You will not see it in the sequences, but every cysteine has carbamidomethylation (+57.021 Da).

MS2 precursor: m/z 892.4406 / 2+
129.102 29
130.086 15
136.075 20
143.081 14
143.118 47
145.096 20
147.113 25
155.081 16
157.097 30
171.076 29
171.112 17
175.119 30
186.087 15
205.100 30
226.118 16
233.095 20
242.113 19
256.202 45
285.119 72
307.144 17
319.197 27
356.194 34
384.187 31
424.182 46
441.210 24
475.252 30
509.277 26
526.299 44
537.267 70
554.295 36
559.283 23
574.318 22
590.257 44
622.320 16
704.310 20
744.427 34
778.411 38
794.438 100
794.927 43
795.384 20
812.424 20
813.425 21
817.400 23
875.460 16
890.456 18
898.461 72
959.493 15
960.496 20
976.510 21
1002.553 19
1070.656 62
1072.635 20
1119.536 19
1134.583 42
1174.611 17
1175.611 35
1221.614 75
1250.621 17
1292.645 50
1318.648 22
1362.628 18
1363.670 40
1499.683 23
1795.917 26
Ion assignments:
m/z 147.113: y1
m/z 475.252: y4
m/z 574.318: y5
m/z 744.427: y7
m/z 875.460: y8
m/z 976.510: y9
m/z 1134.583: y11
m/z 1221.614: y12
m/z 1292.645: y13
m/z 1363.670: y14
m/z 233.095: b2
m/z 129.102: y1-H2O
m/z 130.086: y1-NH3
m/z 959.493: y9-NH3
m/z 559.283: y11-NH3^2
m/z 205.100: a2
Candidate: TMSTAASGTTMGLVEQAK
Certainty: fairly confident
Runners-up: none
PTMs: none | Chemical formula: C72H126N20O28S2 | Calculated mass: 1782.8492 Da | Error: +9.8 ppm | Bond coverage: 11 of 17 | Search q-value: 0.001 | Source protein: Calcium/calmodulin-dependent protein kinase type II subunit beta (Camk2b, P28652) | Protein positions: 325-342 | Protein's organism: Mus musculus | Residues the ladder does not order: T1-M2, S3-T4, G8-T9, G12-L13, E15-A17

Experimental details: The sample is from Mus musculus. Sample conditions: genotype: wild type. The protein sample was treated with trypsin for digestion. Spectra were recorded on Q Exactive Plus using HCD fragmentation.